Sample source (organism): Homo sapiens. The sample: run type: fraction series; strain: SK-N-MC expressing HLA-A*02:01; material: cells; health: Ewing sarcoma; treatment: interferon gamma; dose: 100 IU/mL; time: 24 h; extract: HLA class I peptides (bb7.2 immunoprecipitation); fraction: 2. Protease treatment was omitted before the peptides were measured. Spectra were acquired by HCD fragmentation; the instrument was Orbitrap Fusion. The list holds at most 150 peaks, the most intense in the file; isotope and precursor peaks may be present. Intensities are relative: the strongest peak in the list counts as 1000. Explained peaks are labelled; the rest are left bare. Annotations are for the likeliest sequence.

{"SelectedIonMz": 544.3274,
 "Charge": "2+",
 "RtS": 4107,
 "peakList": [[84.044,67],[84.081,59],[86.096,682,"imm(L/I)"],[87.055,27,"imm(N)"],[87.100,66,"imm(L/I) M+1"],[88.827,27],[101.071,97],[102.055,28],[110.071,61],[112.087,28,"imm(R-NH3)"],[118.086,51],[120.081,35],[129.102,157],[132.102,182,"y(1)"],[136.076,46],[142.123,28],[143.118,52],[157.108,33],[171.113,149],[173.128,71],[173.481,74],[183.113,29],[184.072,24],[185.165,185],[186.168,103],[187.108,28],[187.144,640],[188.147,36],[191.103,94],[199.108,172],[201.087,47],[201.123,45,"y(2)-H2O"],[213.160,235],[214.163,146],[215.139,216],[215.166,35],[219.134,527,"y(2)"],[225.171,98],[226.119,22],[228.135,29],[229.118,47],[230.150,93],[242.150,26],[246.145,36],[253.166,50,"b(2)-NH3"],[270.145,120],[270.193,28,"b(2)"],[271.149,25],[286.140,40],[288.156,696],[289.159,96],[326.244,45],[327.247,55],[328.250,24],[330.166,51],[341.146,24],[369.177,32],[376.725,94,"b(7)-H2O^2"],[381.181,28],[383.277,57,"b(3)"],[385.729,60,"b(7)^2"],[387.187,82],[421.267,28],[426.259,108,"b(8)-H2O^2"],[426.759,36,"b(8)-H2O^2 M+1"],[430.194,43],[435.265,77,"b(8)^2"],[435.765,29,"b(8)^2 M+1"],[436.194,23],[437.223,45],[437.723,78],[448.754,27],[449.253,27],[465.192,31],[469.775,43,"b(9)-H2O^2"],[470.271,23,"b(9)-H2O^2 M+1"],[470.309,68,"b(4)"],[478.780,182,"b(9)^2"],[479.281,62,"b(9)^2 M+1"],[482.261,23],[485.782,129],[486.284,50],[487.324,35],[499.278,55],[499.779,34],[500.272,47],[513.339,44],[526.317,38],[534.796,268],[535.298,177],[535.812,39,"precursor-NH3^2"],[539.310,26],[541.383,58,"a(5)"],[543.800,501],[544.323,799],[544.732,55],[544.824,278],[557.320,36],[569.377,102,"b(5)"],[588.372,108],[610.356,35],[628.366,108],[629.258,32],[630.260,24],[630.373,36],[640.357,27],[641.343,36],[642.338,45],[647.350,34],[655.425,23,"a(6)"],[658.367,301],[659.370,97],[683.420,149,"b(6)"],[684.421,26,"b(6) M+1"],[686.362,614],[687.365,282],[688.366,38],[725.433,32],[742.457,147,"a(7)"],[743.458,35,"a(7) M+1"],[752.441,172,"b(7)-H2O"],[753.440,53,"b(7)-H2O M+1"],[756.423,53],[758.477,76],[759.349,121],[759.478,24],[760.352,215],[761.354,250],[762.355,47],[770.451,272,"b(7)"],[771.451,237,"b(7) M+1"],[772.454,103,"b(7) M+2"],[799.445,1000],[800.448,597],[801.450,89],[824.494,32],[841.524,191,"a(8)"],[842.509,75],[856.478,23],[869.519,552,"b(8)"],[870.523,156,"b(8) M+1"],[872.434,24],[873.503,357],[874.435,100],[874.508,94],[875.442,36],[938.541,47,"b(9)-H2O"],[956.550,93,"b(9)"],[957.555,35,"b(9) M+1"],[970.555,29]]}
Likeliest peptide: RLISVNSVSL [99%]
Chemical formula: C47H86N14O15 | Error: +0.5 ppm | Bond coverage: 8 of 9 | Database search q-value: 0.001 | Protein match: Tyrosine-protein phosphatase non-receptor type 13 (PTPN13, Q12923) | Residues: 1143-1152 | Precursor neutral mass: 1086.640 Da | Order taken from the database: R1-L2
Another precursor seems to contribute: TLDGLTKIQV/2 at m/z 544.32, with y(1) 118.086, b(2) 215.139, y(2) 246.145, b(3) 330.166, b(4) 387.187, y(4) 487.324, b(5) 500.272, y(5) 588.372, y(7) 758.477, y(8) 873.503, b(9) 970.555